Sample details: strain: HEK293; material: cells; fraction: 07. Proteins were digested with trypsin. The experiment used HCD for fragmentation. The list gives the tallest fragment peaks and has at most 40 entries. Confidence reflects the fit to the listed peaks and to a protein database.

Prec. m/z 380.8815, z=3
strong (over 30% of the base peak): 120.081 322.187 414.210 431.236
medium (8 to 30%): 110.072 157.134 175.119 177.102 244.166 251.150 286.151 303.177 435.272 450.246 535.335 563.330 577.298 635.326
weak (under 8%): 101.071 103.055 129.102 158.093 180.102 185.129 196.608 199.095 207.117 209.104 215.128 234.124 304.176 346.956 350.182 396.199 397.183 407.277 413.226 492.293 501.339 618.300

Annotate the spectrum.
m/z 101.071: imm. Q
m/z 110.072: imm. H
m/z 120.081: imm. F
m/z 157.134: internal AL-28
m/z 158.093: y_1-17
m/z 175.119: y_1
m/z 185.129: internal AL
m/z 209.104: internal HA
m/z 251.150: b_2
m/z 286.151: y_2-17
m/z 303.177: y_2
m/z 304.176: b_3-18
m/z 322.187: b_3
m/z 407.277: a_4
m/z 413.226: y_3-18
m/z 414.210: y_3-17
m/z 431.236: y_3
m/z 435.272: b_4
m/z 535.335: a_6
m/z 563.330: b_6
m/z 618.300: y_5-17
m/z 635.326: y_5

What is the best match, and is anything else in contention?
LHALAGFQQR
Assignment confidence: near certain, 99%